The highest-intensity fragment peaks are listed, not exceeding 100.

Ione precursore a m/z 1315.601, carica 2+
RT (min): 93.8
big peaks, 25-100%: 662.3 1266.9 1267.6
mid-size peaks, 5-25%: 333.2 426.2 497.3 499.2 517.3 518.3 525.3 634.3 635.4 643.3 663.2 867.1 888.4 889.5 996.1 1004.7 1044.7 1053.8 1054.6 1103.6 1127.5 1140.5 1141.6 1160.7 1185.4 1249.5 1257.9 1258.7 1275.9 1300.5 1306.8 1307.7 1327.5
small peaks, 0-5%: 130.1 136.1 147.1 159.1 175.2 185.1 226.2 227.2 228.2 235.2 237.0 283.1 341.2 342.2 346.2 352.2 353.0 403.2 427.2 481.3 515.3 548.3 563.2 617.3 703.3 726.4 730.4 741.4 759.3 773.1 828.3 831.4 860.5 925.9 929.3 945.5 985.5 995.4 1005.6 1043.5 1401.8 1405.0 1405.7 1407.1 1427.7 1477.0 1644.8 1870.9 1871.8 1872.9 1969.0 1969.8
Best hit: YFDVHPEPAASLFLNTSGS(ph)PSWK
Match probability: 85%
Not ruled out: YFDVHPEPAASLFLNTS(ph)GSPSWK - 15%
Positional isomers that this scan does not fully resolve.
Modifications: phosphorylation on S19 | Calculated mass: 2629.1890 Da | Share of listed intensity explained: 57% | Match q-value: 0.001 | Organism: Mus musculus | Order not fixed by the main ion series: Y1-F2, S11-L12, F13-L14, S17-S19, P20-S21
Fragment matches, assuming the first: 130.1 (y1-NH3), 147.1 (y1), 159.1 (imm. W), 283.1 (a2), 333.2 (y2), 403.2 (y3-NH3), 426.2 (b3), 427.2 (b3 13C), 497.3 (a4), 499.2 (y4-H2O), 517.3 (y4), 525.3 (b4), 634.3 (a5), 643.3 (y6-H3PO4), 662.3 (b5), 663.2 (b5 13C), 730.4 (y7-H3PO4), 759.3 (b6), 828.3 (y7), 831.4 (y8-H3PO4), 860.5 (a7), 888.4 (b7), 889.5 (b7 13C), 929.3 (y8), 945.5 (y9-H3PO4), 985.5 (b8), 1004.7 (y19-H3PO4 2+), 1043.5 (y9), 1044.7 (y19-H2O 2+), 1053.8 (y19 2+), 1127.5 (b10), 1160.7 (y21 2+), 1266.9 (precursor-H3PO4 2+), 1306.8 (precursor-H2O 2+), 1327.5 (b12), 1405.7 (y13-H3PO4), 1644.8 (y16-H3PO4), 1870.9 (y18-H3PO4), 1871.8 (y18-H3PO4 13C)

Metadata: The sample was obtained from Mus musculus. Conditions of this sample: strain: TX1072 female embryonic stem cell line or derived clone; material: embryonic stem cell nuclear extract; extract: anti-FLAG immunoprecipitation, on-bead digest. The enzyme used for digestion was trypsin. The instrument in this experiment was Orbitrap Fusion; ions were fragmented by HCD. MS2 resolution: low (0.5 m/z tolerance).